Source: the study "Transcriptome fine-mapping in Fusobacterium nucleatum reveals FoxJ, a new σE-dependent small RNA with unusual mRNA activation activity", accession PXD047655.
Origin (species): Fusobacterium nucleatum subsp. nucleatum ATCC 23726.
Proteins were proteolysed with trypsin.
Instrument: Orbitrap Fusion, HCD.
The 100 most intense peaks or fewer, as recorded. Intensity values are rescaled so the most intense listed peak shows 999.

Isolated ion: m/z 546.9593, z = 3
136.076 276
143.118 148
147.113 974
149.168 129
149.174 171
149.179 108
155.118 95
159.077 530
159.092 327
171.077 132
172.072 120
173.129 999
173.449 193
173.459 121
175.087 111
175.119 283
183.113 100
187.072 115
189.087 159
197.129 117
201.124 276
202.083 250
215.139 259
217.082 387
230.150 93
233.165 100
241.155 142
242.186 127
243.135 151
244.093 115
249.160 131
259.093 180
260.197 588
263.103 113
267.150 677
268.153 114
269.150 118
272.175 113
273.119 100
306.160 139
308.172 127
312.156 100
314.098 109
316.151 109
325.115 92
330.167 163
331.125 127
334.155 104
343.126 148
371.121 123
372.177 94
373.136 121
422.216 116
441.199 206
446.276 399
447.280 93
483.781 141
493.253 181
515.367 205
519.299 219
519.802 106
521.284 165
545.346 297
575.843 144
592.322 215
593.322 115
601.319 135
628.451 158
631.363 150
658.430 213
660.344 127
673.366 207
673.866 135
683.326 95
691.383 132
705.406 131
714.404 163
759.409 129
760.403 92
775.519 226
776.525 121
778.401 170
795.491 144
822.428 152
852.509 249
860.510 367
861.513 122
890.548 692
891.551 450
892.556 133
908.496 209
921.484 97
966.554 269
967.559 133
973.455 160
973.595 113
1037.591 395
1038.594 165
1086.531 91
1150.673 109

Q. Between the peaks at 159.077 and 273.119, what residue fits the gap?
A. The peaks are 114.042 apart, matching asparagine (N) with residue mass 114.043.

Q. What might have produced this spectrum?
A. TGNSELANGHLVWLK - very high, 99%

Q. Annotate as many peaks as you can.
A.
  147.113 y1 +K
  260.197 y2 +L
  446.276 y3 +W
  545.346 y4 +V
  658.430 y5 +L
  795.491 y6 +H
  852.509 y7 +G
  966.554 y8 +N
  483.781 y8^2+
  1037.591 y9 +A
  519.299 y9^2+
  1150.673 y10 +L
  575.843 y10^2+
  159.077 b2 +TG
  273.119 b3 +N
  242.186 y2-18
  631.363 y11-18^2+
  760.403 y14-18^2+
  343.126 b4-17
  308.172 internal GHL
  312.156 internal SEL-18
  330.167 internal SEL
  331.125 internal NSE
  422.216 internal NGHL
  159.092 W immonium
  447.280 y3 iso1
  519.802 y9^2+ iso1
  967.559 y8 iso1
  1038.594 y9 iso1

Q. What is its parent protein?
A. Outer membrane autotransporter barrel domain protein (HMPREF0397_1639, D5REK4), residues 558 to 572.

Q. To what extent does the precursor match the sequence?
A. The m/z should be 546.9581 in theory, so the error is +2.1 ppm.